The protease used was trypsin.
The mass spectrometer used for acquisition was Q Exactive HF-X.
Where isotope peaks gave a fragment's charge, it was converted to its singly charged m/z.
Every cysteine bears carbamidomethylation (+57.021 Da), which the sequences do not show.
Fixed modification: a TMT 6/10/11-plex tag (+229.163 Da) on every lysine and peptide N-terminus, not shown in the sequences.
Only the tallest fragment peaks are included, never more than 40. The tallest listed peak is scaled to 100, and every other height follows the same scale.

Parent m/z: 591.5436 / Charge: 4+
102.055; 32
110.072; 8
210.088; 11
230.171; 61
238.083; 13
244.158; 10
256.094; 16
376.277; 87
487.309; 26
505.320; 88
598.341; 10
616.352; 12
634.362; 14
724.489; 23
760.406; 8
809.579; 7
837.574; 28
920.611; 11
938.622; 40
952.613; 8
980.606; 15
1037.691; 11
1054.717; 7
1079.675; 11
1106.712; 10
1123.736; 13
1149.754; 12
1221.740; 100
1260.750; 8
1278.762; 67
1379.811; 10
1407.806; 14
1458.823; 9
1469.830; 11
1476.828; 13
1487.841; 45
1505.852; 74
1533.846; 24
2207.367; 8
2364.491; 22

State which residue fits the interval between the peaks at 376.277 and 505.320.
Spacing 129.043 -> glutamate (E), residue mass 129.043.

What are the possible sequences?
* HKLTVS[Phospho]DGES[Phospho]GEEK (98%)

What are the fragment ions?
b7-H3PO4 = 1221.740, y2 = 505.320, y1 = 376.277, b8-H3PO4 = 1278.762, tag ion = 230.171, b4 = 938.622, immonium E = 102.055, b3 = 837.574, y2-H2O = 487.309, b2 = 724.489, b9-H3PO4 = 1407.806, y3 = 634.362, y3-H2O = 616.352, b4-H2O = 920.611, b5 = 1037.691, y2-H2O++ = 244.158, b6-H3PO4 = 1106.712, y5-H3PO4 = 760.406, immonium H = 110.072, a3 = 809.579

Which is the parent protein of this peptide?
Transcriptional regulator ATRX (ATRX, P46100), residues 1343 to 1356.

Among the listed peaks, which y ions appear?
y1, y2 and y3.

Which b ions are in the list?
b2, b3, b4 and b5.

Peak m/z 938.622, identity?
Ion b4 is the peak at m/z 938.622: the first 4 residues (HKLT), charge 1+.